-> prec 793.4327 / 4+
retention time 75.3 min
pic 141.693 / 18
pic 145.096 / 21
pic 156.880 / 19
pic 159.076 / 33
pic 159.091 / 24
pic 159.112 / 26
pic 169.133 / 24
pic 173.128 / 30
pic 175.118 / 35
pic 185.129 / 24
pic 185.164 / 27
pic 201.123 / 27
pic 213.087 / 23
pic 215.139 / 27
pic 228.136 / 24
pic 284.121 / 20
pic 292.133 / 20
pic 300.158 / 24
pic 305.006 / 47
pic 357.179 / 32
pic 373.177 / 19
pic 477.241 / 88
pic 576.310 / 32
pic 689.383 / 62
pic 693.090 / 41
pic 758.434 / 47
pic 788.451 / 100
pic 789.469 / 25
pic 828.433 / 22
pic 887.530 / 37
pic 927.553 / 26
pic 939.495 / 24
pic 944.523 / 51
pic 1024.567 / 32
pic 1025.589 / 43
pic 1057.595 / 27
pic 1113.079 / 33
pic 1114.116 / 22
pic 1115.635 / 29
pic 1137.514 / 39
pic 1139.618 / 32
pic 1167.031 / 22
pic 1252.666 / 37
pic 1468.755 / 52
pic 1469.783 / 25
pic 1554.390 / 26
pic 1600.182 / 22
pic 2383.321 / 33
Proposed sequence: TRKPFQSVIADTGISVSEIDHVVLVGGSTR via the M+2 peak, 90%
PTMs: none
Formula: C138H230N40O45
Theoretical neutral mass: 3167.6939 Da
Intensity explained: 41%
Protein: Chaperone protein DnaK (dnaK, P9WMJ9)
Protein's organism: Mycobacterium tuberculosis
Observed mass: 3169.702 Da (M+2 peak)
Order not fixed by the main ion series: T1-Q6, S7-V8, A10-V16, S17-I19, G26-T29
Peak labels: 788.451 -> y8 | 477.241 -> y5 | 689.383 -> y7 | 1468.755 -> y14 | 944.523 -> b8 | 758.434 -> b6 | 887.530 -> y9 | 175.118 -> y1 | 1113.079 -> y22^2+ | 576.310 -> y6 | 1139.618 -> y11 | 1024.567 -> y10 | 1057.595 -> b9 | 828.433 -> b7-NH3

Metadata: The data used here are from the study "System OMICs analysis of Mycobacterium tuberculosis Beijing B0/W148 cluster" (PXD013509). The sample is from Mycobacterium tuberculosis. Recorded for this sample: material: cells; medium: Middlebrook 7H9 with OADC; extract: whole-cell lysate, in-gel trypsin digest. The protein sample was treated with trypsin for digestion. The mass spectrometer used for acquisition was Q Exactive.